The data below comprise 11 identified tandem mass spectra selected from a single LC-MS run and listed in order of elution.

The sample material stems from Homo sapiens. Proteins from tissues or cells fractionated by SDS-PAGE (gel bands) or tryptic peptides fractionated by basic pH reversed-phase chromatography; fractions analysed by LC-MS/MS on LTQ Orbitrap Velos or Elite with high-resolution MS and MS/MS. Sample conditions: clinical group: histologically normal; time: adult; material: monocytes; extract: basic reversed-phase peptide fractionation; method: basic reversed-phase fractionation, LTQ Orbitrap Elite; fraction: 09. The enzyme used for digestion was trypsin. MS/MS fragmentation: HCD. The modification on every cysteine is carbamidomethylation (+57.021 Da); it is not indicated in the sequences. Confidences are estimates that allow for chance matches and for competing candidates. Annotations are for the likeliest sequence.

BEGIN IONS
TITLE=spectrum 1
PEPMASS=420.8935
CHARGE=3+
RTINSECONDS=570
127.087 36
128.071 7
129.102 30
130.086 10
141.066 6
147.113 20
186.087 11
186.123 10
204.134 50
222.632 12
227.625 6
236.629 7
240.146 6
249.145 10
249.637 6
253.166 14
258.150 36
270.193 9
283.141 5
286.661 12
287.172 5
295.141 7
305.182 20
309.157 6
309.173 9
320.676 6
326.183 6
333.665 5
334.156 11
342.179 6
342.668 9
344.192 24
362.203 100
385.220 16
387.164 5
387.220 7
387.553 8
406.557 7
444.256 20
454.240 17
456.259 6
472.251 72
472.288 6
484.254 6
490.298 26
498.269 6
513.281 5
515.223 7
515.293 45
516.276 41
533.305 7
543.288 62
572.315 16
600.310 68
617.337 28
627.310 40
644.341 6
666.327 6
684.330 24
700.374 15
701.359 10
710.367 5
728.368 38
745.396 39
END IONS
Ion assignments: y(1) +K 147.113, y(2) +G 204.134, y(3) +T 305.182, y(4) +G 362.203, y(5) +K[Carbamyl] 533.305, b(2) +IR 270.193, b(3) +D 385.220, b(4) +S 472.251, b(4)++ 236.629, b(5) +A 543.288, b(6) +G 600.310, b(7) +Q 728.368, y(1)-H2O 129.102, y(1)-NH3 130.086, y(2)-H2O 186.123, y(3)-H2O 287.172, y(4)-H2O 344.192, y(5)-H2O 515.293, y(5)-NH3 516.276, y(5)-H2O++ 258.150, y(6)-NH3 644.341, y(7)-H2O 700.374, y(7)-NH3 701.359, b(2)-NH3 253.166, b(2)-NH3++ 127.087, b(4)-H2O 454.240, b(4)-H2O++ 227.625, a(4) 444.256, a(6) 572.315, int. GQ 186.087
Leading candidate: IRDSAGQK[Carbamyl]GTGK - firm, 99%

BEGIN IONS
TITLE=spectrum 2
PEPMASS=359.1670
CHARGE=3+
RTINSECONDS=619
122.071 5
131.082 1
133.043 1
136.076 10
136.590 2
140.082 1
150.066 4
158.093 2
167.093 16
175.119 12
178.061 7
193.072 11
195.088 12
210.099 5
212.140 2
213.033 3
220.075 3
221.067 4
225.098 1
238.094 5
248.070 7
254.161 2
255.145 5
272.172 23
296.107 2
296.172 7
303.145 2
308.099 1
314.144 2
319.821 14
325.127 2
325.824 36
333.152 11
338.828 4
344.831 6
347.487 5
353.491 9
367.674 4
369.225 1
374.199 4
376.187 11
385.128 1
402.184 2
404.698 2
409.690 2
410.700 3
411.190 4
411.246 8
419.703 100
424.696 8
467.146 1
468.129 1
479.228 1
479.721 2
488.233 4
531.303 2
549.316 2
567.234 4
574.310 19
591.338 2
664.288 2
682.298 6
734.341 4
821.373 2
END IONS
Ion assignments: y(1) +R 175.119, y(2) +P 272.172, y(2)++ 136.590, y(4) +YR 591.338, y(4)++ 296.172, y(5)++ +C 376.187, y(6)++ +S 419.703, y(7)++ +H 488.233, y(7)+++ 325.824, b(2) +[Carbamyl]-GH 238.094, b(3) +S 325.127, y(1)-NH3 158.093, y(2)-H2O 254.161, y(2)-NH3 255.145, y(3)-NH3 411.246, y(4)-NH3 574.310, y(5)-NH3 734.341, y(5)-NH3++ 367.674, y(6)-NH3 821.373, y(6)-H2O++ 410.700, y(6)-NH3++ 411.190, y(7)-H2O++ 479.228, y(7)-NH3++ 479.721, b(4)-H2O 467.146, a(2) 210.099, p-NH3+++ 353.491, int. SC-CO 220.075, int. HS 225.098, int. SC 248.070, int. HSC 385.128, int. SCYR 567.234, immonium C(cam) 133.043, immonium Y 136.076
Leading candidate: [Carbamyl]-GHSCYRPR - firm, 99%

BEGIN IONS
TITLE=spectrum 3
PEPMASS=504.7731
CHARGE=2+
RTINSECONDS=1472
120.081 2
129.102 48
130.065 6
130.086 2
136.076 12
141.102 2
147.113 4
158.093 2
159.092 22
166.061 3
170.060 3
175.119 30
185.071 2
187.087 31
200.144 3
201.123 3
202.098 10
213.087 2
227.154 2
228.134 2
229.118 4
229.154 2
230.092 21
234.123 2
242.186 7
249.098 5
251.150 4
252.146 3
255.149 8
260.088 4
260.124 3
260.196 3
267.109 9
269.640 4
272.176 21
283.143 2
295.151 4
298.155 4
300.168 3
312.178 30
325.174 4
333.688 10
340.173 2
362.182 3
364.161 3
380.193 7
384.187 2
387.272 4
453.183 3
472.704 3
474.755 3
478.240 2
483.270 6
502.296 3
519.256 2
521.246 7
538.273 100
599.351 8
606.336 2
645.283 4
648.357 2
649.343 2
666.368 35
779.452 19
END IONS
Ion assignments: y(1) +R 175.119, y(2) +H 312.178, y(4) +PE 538.273, y(4)++ 269.640, y(5) +K 666.368, y(5)++ 333.688, y(6) +L 779.452, b(1) +[Carbamyl]-W 230.092, y(1)-NH3 158.093, y(2)-NH3 295.151, y(4)-NH3 521.246, y(5)-H2O 648.357, y(5)-NH3 649.343, y(5)-NH3++ 325.174, a(1) 202.098, int. LK 242.186, int. EH-H2O 249.098, int. EH 267.109, int. PEH 364.161, immonium W 159.092
Leading candidate: [Carbamyl]-WLKPEHR - firm, 99%

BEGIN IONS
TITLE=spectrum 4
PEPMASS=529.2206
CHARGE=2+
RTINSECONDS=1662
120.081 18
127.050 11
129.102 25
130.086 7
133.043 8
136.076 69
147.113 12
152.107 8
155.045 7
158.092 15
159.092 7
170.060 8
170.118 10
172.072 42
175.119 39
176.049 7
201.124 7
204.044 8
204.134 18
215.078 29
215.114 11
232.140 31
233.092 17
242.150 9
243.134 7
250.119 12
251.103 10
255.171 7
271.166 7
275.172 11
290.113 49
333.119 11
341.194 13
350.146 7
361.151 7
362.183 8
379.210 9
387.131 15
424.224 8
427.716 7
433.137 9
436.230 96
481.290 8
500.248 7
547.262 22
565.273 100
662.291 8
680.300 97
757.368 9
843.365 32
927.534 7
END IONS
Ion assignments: y(1) +R 175.119, y(2) +G 232.140, y(3) +F 379.210, y(4) +G 436.230, y(5) +E 565.273, y(6) +D 680.300, y(7) +Y 843.365, b(2) +[Carbamyl]-GN 215.078, y(1)-NH3 158.092, y(2)-NH3 215.114, y(3)-NH3 362.183, y(5)-H2O 547.262, y(6)-H2O 662.291, a(3) 350.146, immonium F 120.081, immonium Y 136.076
Leading candidate: [Carbamyl]-GNYDEGFGR - firm, 99%

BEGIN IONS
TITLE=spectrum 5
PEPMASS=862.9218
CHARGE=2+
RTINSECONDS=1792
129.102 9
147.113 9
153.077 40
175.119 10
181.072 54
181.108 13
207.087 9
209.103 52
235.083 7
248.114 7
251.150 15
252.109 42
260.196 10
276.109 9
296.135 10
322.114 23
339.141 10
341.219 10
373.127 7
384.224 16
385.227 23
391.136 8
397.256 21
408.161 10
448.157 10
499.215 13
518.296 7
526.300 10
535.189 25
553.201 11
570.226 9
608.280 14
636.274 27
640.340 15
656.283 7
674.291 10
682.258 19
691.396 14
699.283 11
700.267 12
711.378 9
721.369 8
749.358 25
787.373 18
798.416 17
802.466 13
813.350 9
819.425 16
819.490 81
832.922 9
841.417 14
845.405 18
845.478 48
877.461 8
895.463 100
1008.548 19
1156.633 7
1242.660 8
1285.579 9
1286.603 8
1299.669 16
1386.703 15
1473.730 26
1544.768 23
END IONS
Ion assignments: y(1) +K 147.113, y(2) +L 260.196, y(3) +H 397.256, y(4) +E 526.300, y(5) +N 640.340, y(6) +A 711.378, y(7) +S 798.416, y(8) +P 895.463, y(9) +L 1008.548, y(12) +GSF 1299.669, y(13) +S 1386.703, y(14) +S 1473.730, y(15) +A 1544.768, b(1) +[Carbamyl]-H 181.072, b(2) +A 252.109, b(3) +S 339.141, b(6) +SGS 570.226, y(1)-H2O 129.102, y(8)-H2O 877.461, b(4)-H2O 408.161, b(7)-H2O 699.283, b(13)-NH3++ 656.283, a(1) 153.077, int. HL 251.150, int. PSANE 499.215, int. PSANEH 636.274
Leading candidate: [Carbamyl]-HASSGSFLPSANEHLK - firm, 99%

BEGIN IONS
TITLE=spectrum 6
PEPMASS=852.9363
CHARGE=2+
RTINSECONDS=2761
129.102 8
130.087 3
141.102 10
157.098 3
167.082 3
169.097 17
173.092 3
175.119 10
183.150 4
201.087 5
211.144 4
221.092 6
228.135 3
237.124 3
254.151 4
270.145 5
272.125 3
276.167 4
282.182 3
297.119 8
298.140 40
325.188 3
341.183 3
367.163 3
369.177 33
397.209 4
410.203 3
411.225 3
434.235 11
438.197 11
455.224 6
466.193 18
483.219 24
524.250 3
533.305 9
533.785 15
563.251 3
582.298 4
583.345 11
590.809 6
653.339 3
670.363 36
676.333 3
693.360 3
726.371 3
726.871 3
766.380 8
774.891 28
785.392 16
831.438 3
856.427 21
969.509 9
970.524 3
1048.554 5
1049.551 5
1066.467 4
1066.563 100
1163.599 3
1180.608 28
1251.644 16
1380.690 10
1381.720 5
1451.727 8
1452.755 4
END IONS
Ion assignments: y(1) +R 175.119, y(2) +T 276.167, y(4) +SA 434.235, y(5) +V 533.305, y(6) +H 670.363, y(7) +D 785.392, y(8) +A 856.427, y(9) +L 969.509, y(10) +P 1066.563, y(10)++ 533.785, y(11) +N 1180.608, y(11)++ 590.809, y(12) +A 1251.644, y(13) +E 1380.690, y(14) +A 1451.727, y(14)++ 726.371, y(15)++ +P 774.891, b(1) +[Carbamyl]-I 157.098, b(2) +P 254.151, b(3) +A 325.188, y(6)-NH3 653.339, y(10)-H2O 1048.554, y(11)-NH3++ 582.298, y(15)-NH3++ 766.380, b(8)-H2O 831.438, a(1) 129.102, int. PA-CO 141.102, int. PA 169.097, int. AT 173.092, int. PL-CO 183.150, int. AE 201.087, int. PL 211.144, int. AEA 272.125, int. PLA 282.182, int. PAE 298.140, int. PAEA 369.177, int. PLAD 397.209, int. PAEAN 483.219, y(14)++ M+1 726.871, y(10)-H2O M+1 1049.551
Leading candidate: [Carbamyl]-IPAEANPLADHVSATR - firm, 99%

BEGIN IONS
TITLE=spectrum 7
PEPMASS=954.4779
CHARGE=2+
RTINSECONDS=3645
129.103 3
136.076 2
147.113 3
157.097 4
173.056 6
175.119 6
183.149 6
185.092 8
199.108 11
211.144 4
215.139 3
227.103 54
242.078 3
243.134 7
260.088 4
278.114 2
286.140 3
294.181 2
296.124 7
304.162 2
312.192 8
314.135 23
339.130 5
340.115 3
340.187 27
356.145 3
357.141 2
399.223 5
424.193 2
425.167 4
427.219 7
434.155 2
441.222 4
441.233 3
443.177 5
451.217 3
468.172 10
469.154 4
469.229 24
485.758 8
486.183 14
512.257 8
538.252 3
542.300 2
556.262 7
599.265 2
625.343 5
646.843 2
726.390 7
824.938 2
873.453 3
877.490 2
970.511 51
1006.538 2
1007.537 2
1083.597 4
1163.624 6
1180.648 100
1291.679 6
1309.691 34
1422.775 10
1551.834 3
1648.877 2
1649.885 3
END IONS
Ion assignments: y(1) +R 175.119, y(2) +E 304.162, y(3) +H 441.222, y(4) +A 512.257, y(5) +L 625.343, y(6) +T 726.390, y(7) +F 873.453, y(8) +P 970.511, y(8)++ 485.758, y(9) +L 1083.597, y(9)++ 542.300, y(10) +P 1180.648, y(11) +E 1309.691, y(12) +I 1422.775, y(14) +PE 1648.877, y(14)++ 824.938, b(1) +[Carbamyl]-E 173.056, b(2) +S 260.088, b(3) +P 357.141, b(4) +E 486.183, b(5) +I 599.265, y(3)-NH3 424.193, y(10)-NH3 1163.624, y(11)-H2O 1291.679, b(2)-H2O 242.078, b(3)-H2O 339.130, b(4)-H2O 468.172, int. SP-CO 157.097, int. PL-CO 183.149, int. SP 185.092, int. PE-CO 199.108, int. PL 211.144, int. TL 215.139, int. PE 227.103, int. EI 243.134, int. SPE-H2O 296.124, int. SPE 314.135, int. PEI 340.187, int. SPEI 427.219, int. PEIE 469.229, y(14) M+1 1649.885
Leading candidate: [Carbamyl]-ESPEIEPLPFTLAHER - firm, 99%

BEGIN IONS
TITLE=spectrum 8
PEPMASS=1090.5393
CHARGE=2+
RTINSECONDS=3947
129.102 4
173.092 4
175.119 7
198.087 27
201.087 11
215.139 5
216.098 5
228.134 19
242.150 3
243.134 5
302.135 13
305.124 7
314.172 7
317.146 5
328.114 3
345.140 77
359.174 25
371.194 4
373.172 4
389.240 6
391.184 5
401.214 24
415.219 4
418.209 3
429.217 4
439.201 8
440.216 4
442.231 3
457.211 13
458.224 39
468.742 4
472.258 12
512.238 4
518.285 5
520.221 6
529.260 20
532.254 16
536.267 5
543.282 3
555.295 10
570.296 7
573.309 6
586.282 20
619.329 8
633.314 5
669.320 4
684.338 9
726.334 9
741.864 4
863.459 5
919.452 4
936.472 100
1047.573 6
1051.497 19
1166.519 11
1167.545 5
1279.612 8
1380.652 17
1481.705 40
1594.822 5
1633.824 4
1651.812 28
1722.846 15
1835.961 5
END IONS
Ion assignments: y(1) +R 175.119, y(3) +PE 401.214, y(4) +M 532.254, y(5) +H 669.320, y(6) +G 726.334, y(8) +PL 936.472, y(9) +D 1051.497, y(10) +D 1166.519, y(11) +L 1279.612, y(12) +T 1380.652, y(13) +T 1481.705, y(15) +GI 1651.812, y(16) +A 1722.846, b(2) +[Carbamyl]-TA 216.098, b(3) +E 345.140, b(4) +L 458.224, b(5) +A 529.260, b(6) +G 586.282, y(8)-NH3 919.452, b(2)-H2O 198.087, b(4)-H2O 440.216, a(3) 317.146, int. AE-CO 173.092, int. AE 201.087, int. IT 215.139, int. LAG 242.150, int. EL 243.134, int. AEL 314.172, int. DDP 328.114, int. ELAG 371.194, int. PLGHM 536.267, int. PLGHMP 633.314
Leading candidate: [Carbamyl]-TAELAGITTLDDPLGHMPER - firm, 99%

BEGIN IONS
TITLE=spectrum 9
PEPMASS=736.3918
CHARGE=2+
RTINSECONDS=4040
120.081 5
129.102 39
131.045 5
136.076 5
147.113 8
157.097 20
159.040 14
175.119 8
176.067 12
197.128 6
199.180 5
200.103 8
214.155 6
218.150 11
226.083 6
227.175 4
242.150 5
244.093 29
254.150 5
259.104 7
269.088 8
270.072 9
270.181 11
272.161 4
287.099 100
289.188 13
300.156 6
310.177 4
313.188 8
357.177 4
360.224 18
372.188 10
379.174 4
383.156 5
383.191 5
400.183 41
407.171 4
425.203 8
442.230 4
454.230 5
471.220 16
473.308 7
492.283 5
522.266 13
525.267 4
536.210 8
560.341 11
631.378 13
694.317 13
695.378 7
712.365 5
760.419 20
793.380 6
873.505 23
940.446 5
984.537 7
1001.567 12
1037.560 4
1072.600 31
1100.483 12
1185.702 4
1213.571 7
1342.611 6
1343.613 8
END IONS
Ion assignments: y(1) +K 147.113, y(2) +A 218.150, y(3) +A 289.188, y(4) +A 360.224, y(5) +L 473.308, y(6) +S 560.341, y(7) +A 631.378, y(8) +E 760.419, y(9) +L 873.505, y(10) +Q 1001.567, y(11) +A 1072.600, b(1) +[Carbamyl]-D 159.040, b(2) +Q 287.099, b(3) +I 400.183, b(4) +A 471.220, b(6) +QL 712.365, y(1)-H2O 129.102, y(3)-NH3 272.161, y(10)-NH3 984.537, y(10)-H2O++ 492.283, b(2)-H2O 269.088, b(2)-NH3 270.072, b(3)-NH3 383.156, a(1) 131.045, a(2) 259.104, a(3) 372.188, int. AQ 200.103, int. QI-CO 214.155, int. QI 242.150, int. QIA 313.188, int. AQLE 442.230
Leading candidate: [Carbamyl]-DQIAQLEASLAAAK - firm, 99%

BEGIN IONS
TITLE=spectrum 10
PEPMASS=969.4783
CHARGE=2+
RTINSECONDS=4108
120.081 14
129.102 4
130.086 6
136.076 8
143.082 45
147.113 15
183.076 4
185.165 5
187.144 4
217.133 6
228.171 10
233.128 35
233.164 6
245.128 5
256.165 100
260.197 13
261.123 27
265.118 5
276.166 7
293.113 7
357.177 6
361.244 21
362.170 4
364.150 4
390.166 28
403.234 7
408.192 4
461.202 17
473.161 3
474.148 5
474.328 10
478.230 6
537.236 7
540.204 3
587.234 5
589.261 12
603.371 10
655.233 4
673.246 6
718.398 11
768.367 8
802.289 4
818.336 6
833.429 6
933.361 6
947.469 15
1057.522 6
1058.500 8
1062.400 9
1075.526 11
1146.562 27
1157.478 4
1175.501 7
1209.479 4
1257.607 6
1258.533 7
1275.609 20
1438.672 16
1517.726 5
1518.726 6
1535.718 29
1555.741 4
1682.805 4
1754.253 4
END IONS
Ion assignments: y(1) +K 147.113, y(2) +I 260.197, y(3) +T 361.244, y(4) +L 474.328, y(5) +E 603.371, y(6) +D 718.398, y(7) +D 833.429, y(8) +N 947.469, y(9) +Q 1075.526, y(10) +A 1146.562, y(11) +E 1275.609, y(12) +Y 1438.672, y(13) +P 1535.718, y(13)++ 768.367, y(14) +F 1682.805, b(1) +[Carbamyl]-V 143.082, b(2) +I 256.165, b(3) +F 403.234, y(1)-H2O 129.102, y(1)-NH3 130.086, y(9)-H2O 1057.522, y(9)-NH3 1058.500, a(2) 228.171, int. FP-CO 217.133, int. PY-CO 233.128, int. FP 245.128, int. PY 261.123, int. YE-CO 265.118, int. YE 293.113, int. YEA 364.150, int. PYE 390.166, int. FPY 408.192, int. PYEA 461.202, int. QNDD 473.161, int. NDDE 474.148, int. FPYE 537.236, int. PYEAQ 589.261, immonium F 120.081, immonium Y 136.076
Leading candidate: [Carbamyl]-VIFPYEAQNDDELTIK - firm, 99%

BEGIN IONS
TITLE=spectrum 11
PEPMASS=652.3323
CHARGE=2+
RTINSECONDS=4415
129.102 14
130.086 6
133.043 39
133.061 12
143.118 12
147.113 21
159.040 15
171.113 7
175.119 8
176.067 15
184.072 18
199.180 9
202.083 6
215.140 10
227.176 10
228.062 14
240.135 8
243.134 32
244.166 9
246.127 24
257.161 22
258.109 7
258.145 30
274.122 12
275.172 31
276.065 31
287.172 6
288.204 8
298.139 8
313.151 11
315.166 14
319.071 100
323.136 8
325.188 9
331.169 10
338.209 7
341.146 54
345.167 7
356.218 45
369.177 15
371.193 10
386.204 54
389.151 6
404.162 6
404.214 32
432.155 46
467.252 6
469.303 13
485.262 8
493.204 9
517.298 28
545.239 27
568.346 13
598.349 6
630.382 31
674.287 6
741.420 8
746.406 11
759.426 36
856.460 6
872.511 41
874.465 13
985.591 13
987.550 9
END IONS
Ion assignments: y(1) +K 147.113, y(2) +Q 275.172, y(3) +E 404.214, y(4) +I 517.298, y(5) +L 630.382, y(6) +E 759.426, y(7) +L 872.511, y(8) +L 985.591, b(1) +[Carbamyl]-D 159.040, b(2) +C 319.071, b(3) +L 432.155, b(4) +L 545.239, b(5) +E 674.287, y(1)-H2O 129.102, y(1)-NH3 130.086, y(2)-H2O 257.161, y(2)-NH3 258.145, y(3)-H2O 386.204, y(6)-H2O 741.420, a(3) 404.162, int. LL-CO 199.180, int. LE-CO 215.140, int. LL 227.176, int. LE 243.134, int. CL-CO 246.127, int. EQ 258.109, int. CL 274.122, int. LLE-H2O 338.209, int. LLE 356.218, int. IEQ 371.193, int. LLEL 469.303, int. ELIE 485.262, immonium C(cam) 133.043
Leading candidate: [Carbamyl]-DCLLELIEQK - firm, 99%